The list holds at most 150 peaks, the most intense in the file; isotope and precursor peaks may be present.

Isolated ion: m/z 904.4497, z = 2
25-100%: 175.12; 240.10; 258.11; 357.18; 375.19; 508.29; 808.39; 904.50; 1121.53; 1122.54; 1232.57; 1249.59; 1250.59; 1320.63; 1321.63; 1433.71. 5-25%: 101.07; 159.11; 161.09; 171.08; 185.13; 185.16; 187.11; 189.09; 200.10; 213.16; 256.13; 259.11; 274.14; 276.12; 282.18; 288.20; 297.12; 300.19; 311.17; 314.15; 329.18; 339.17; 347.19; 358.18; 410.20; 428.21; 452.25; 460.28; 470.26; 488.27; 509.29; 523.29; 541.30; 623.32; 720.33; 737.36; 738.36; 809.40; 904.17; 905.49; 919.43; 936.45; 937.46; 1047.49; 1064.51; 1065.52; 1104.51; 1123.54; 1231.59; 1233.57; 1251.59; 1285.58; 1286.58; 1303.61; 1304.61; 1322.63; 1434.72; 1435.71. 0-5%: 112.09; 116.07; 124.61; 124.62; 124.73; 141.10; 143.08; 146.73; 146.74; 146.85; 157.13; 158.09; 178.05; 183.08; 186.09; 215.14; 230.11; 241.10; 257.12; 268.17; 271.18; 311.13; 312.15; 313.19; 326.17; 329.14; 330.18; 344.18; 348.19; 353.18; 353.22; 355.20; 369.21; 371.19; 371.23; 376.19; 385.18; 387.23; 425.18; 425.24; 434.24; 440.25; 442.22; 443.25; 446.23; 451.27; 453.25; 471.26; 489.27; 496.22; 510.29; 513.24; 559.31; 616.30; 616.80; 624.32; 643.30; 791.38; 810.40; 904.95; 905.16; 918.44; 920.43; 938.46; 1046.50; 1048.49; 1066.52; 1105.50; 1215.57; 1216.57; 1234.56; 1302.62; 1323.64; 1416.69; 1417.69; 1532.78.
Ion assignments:
Imm-Q 101.07
Imm-R-NH3 112.09
IA-CO internal 157.13
y1-NH3 158.09
SV-CO internal 159.11
a2 161.09
b2-H2O 171.08
y1 175.12
IA internal 185.13
VI-CO internal 185.16
QG internal 186.09
SV internal 187.11
b2 189.09
AQ internal 200.10
VI internal 213.16
SSV-H2O internal 256.13
QQ internal 257.12
b3-H2O 258.11
b3-H2O iso1 259.11
y2-NH3 271.18
SSV internal 274.14
b3 276.12
SVI-H2O internal 282.18
y2 288.20
SVI internal 300.19
IAQ internal 313.19
QGQ internal 314.15
a4 347.19
a4 iso1 348.19
b4-H2O 357.18
b4-H2O iso1 358.18
SVIA internal 371.23
b4 375.19
b4 iso1 376.19
AQGQ internal 385.18
SSVI internal 387.23
y3-NH3 434.24
y3 451.27
a5 460.28
b5-H2O 470.26
b5-H2O iso1 471.26
b5 488.27
b5 iso1 489.27
y4 508.29
y4 iso1 509.29
y4 iso2 510.29
b6-H2O 541.30
b6 559.31
y11-H2O++ 616.30
y11-H2O++ iso1 616.80
y5 623.32
y5 iso1 624.32
y6-NH3 720.33
y6 737.36
y6 iso1 738.36
y7 808.39
y7 iso1 809.40
y7 iso2 810.40
y8-H2O 918.44
y8-NH3 919.43
y8-NH3 iso1 920.43
y8 936.45
y8 iso1 937.46
y8 iso2 938.46
y9-H2O 1046.50
y9-NH3 1047.49
y9-NH3 iso1 1048.49
y9 1064.51
y9 iso1 1065.52
y9 iso2 1066.52
y10-NH3 1104.51
y10-NH3 iso1 1105.50
y10 1121.53
y10 iso1 1122.54
y10 iso2 1123.54
y11-H2O 1231.59
y11-NH3 1232.57
y11-NH3 iso1 1233.57
y11-NH3 iso2 1234.56
y11 1249.59
y11 iso1 1250.59
y11 iso2 1251.59
y12-H2O 1302.62
y12-NH3 1303.61
y12-NH3 iso1 1304.61
y12 1320.63
y12 iso1 1321.63
y12 iso2 1322.63
y12 iso3 1323.64
y13-NH3 1416.69
y13-NH3 iso1 1417.69
y13 1433.71
y13 iso1 1434.72
y13 iso2 1435.71
y14 1532.78
Leading candidate: TSSVIAQGQQANDGYLR - secure, 99%
PTMs: none; Calculated monoisotopic mass: 1806.8860 Da; Precursor error: -0.7 ppm; Bond coverage: 15 of 16; Residues the ladder does not order: T1-S2

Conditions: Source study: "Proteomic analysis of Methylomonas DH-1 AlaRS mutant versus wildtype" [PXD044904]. Taxonomy: Methylomonas sp. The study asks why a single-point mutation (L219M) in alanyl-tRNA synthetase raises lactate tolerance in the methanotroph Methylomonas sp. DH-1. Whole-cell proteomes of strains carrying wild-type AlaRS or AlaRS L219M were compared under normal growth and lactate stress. Sample conditions: strain: DH-1; material: cells; medium: nitrate mineral salts medium with 20% methane. Cleaved with trypsin. Mass spectrometer: Q Exactive Plus. Fragmentation method: HCD.